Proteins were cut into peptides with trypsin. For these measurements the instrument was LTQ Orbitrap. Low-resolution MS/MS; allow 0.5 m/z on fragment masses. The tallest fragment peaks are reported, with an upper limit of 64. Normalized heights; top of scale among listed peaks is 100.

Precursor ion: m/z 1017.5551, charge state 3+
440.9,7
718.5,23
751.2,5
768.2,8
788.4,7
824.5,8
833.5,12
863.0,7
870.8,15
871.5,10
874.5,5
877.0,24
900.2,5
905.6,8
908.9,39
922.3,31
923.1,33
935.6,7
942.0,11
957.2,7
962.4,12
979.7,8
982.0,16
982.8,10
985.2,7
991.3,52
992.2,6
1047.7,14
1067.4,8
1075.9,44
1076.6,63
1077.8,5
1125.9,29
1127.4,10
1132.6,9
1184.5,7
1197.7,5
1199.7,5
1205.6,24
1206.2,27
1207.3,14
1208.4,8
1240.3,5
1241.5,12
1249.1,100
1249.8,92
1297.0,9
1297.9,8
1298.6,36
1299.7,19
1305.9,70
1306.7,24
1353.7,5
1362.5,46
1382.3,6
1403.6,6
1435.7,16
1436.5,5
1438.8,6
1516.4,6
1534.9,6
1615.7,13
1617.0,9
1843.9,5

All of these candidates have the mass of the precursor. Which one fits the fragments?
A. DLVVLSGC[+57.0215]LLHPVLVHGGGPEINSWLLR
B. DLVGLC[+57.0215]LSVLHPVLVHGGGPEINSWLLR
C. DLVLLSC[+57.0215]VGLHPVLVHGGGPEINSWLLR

DLVLLSC[+57.0215]VGLHPVLVHGGGPEINSWLLR, labeled C.

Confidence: very high
Annotated peaks: y13++ (718.5), y14++ (768.2), y6 (788.4), y15++ (824.5), y24+++ (870.8), b16++ (877.0), b17++ (905.6), y25+++ (908.9), y17++ (922.3), b19++ (962.4), y18-H2O++ (982.0), y18++ (991.3), y19++ (1047.7), y20++ or b21++ (1075.9), y21++ (1125.9), y9 (1127.4), b22++ (1132.6), y10 (1184.5), y22++ (1205.6), y11 (1241.5), y23++ (1249.1), y24-H2O++ or y24-NH3++ (1297.0), y12 (1298.6), y12 isotope (1299.7), y24++ (1305.9), y25++ (1362.5), b26++ (1382.3), b13 (1403.6), y13 (1435.7), y13 isotope (1436.5), b27++ (1438.8), y14 (1534.9), b15 (1615.7), y17 (1843.9)